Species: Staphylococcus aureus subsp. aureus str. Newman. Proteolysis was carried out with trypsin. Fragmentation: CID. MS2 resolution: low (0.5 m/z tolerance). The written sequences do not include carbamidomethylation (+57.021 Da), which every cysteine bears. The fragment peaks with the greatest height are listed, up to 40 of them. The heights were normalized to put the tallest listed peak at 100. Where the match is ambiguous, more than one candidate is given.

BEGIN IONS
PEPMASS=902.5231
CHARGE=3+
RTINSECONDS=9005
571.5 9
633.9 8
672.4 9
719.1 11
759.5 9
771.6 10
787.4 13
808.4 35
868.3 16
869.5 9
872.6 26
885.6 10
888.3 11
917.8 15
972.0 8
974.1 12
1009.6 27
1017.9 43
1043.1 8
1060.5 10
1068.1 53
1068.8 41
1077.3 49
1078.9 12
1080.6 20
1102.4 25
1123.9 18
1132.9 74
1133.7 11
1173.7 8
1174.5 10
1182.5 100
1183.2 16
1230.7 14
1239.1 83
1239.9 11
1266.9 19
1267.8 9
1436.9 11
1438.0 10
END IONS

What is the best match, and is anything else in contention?
  TKLVETSLVNAIGISVAHTALNLNVK, 99%

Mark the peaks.
mz,ion
571.5,b_5
633.9,y_12++
672.4,b_6
719.1,y_14++
759.5,b_7
771.6,y_7
868.3,y_17++
872.6,y_8 or b_8
917.8,y_18++ or b_18++
974.1,y_19++
1009.6,y_9
1017.9,y_20++
1060.5,b_21++
1068.1,y_21++
1080.6,y_10
1132.9,y_22++
1182.5,y_23++
1230.7,b_24++
1239.1,y_24++
1266.9,y_12
1267.8,y_12 M+1
1436.9,y_14
1438.0,y_14 M+1

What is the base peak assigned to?
Assignment for m/z 1182.5: y_23++, i.e. the last 23 residues (VETSLVNAIGISVAHTALNLNVK), charge 2+.

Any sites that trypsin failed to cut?
Missed after K2; count 1.